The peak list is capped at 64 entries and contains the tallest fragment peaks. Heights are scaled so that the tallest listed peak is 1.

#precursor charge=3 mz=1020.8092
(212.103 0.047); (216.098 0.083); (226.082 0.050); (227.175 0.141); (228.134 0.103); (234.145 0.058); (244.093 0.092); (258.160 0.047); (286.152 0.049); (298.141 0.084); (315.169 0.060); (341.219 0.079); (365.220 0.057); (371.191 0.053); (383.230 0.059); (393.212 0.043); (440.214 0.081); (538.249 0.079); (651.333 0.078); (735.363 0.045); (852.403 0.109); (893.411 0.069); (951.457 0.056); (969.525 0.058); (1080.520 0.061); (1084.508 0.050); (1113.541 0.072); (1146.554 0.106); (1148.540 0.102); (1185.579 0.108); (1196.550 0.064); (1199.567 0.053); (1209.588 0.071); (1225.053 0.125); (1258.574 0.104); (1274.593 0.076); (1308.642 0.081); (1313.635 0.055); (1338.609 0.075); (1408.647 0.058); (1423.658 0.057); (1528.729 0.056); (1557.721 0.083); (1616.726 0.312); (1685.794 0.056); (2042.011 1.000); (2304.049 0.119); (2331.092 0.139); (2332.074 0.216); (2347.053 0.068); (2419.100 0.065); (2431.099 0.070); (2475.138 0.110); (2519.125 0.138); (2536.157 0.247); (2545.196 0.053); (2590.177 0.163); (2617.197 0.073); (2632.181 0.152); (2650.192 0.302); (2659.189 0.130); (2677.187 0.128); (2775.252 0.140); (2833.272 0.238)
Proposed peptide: ILNEDGSPN(+0.98)LDFKPEDQPHFDIKDEF [70%]; ILN(+0.98)EDGSPNLDFKPEDQPHFDIKDEF [10%]
Neutral mass: 3059.406 Da
Ion assignments (top candidate):
538.249 → y4
651.333 → y5
1616.726 → y13
2332.074 → y19
2419.100 → y20
227.175 → b2
341.219 → b3
893.411 → b16^2
1258.574 → y10-NH3
1196.550 → b21-H2O^2

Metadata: Source species: Mus musculus. Conditions of this sample: strain: NOD; material: pancreatic islets. The proteins were cleaved with trypsin. Acquired on timsTOF. The software merged each recognised isotope cluster into one peak at charge 1.